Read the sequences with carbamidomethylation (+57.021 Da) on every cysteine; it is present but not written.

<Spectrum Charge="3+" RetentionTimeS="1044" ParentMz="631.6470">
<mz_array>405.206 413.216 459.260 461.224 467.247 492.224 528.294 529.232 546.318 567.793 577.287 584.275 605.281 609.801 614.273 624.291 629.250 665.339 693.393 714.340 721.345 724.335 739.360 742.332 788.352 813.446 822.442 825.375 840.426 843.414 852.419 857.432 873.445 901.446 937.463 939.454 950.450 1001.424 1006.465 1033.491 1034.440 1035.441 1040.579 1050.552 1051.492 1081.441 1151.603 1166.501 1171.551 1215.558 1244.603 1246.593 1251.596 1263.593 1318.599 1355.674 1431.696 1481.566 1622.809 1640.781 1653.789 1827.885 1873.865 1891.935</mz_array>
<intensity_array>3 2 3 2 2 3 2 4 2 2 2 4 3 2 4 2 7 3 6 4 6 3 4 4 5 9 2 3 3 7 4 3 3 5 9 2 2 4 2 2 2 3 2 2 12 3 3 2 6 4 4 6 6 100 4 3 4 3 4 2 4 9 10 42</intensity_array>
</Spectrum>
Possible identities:
1) [Formyl]-NKDDQITLDEFKEAAK 35%
Observed mass: 1891.919 Da
Fragment ions: 546.318 y(5), 693.393 y(6) +F, 822.442 y(7) +E, 937.463 y(8) +D, 1050.552 y(9) +L, 1151.603 y(10) +T, 1622.809 y(14), 629.250 b(5), 742.332 b(6) +I, 567.793 y(10)-NH3^2+, 724.335 b(6)-H2O, 825.375 b(7)-H2O, 939.454 b(8)-NH3, 714.340 a(6)

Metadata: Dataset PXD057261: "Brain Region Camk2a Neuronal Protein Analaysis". Taxon: Mus musculus. The digesting enzyme was trypsin. Which instrument? timsTOF Pro.